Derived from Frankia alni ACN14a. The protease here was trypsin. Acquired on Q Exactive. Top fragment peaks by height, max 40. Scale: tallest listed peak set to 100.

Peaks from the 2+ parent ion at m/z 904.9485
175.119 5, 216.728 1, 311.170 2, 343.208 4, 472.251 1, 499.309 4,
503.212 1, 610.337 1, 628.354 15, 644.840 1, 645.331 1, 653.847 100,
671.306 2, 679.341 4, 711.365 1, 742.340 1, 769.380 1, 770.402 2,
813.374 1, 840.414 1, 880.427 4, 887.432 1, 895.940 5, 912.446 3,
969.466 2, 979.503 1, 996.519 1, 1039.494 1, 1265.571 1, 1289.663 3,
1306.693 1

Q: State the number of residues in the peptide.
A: Its length is 19 residues.

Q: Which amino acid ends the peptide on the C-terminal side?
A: Arginine (R)

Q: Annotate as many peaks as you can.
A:
175.119  y1 +R
343.208  y3 +PA
499.309  y4 +R
628.354  y5 +E
996.519  y9
1306.693  y13
653.847  y13++
711.365  y14++ +D
503.212  b6
671.306  b8 +PA
742.340  b9 +A
813.374  b10 +A
912.446  b11 +V
969.466  b12 +G
610.337  y5-H2O
880.427  y8-NH3
979.503  y9-NH3
1289.663  y13-NH3
644.840  y13-H2O++
645.331  y13-NH3++
895.940  p-H2O++
311.170  internal-PAAA

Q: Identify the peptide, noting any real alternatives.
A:
#1 ASGATDPAAAVGPDERPAR	high, 99%